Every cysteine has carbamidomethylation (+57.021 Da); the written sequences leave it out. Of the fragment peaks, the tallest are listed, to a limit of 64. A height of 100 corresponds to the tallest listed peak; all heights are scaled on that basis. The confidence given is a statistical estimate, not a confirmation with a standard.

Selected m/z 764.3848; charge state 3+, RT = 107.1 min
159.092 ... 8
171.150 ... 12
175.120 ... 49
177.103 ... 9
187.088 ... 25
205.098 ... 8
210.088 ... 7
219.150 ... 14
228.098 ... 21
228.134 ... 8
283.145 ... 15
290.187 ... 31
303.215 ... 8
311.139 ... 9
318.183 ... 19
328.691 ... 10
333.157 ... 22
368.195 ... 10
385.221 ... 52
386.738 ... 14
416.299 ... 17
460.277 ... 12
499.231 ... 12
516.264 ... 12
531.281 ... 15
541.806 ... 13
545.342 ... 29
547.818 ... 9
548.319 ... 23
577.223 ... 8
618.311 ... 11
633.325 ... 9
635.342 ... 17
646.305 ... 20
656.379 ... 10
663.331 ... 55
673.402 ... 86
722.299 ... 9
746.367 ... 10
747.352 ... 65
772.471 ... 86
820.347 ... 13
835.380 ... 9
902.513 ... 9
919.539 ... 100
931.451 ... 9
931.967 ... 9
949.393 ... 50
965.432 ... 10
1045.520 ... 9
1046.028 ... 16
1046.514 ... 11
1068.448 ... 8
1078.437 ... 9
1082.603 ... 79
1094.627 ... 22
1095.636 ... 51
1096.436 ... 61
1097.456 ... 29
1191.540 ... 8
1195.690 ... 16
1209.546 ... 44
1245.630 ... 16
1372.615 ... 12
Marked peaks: y(1) 175.120, b(3)-H2O 210.088, b(3) 228.098, int VQ 228.134, int YF-CO 283.145, y(2) 303.215, int YF 311.139, y(5)-NH3++ 328.691, y(6)++ 386.738, y(3) 416.299, y(7)++ 460.277, y(8)++ 541.806, y(4) 545.342, b(6) 577.223, y(5)-NH3 656.379, y(5) 673.402, y(6) 772.471, b(8) 820.347, y(7)-NH3 902.513, y(7) 919.539, b(9) 949.393, y(8) 1082.603, b(11)-H2O 1191.540, y(9) 1195.690, b(11) 1209.546, b(12) 1372.615
Possible peptides: {"(+26.02)-GGSFSDKDEFLYFVQELKR": "moderate"}
Neutral mass: 2290.133 Da

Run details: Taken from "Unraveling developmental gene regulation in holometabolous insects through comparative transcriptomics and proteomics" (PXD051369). The sample originates from Bombyx mori. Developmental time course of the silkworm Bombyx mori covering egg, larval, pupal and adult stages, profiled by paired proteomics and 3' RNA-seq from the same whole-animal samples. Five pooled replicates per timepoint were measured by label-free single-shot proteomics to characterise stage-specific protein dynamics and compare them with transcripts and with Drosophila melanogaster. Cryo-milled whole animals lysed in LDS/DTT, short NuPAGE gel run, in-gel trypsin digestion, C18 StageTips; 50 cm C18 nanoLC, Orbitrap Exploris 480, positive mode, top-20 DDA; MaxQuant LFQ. The sample: material: whole animal; time: pupa, day 3 post-pupation; stage: pupa. The digestion used trypsin. Setup: Orbitrap Exploris 480, HCD.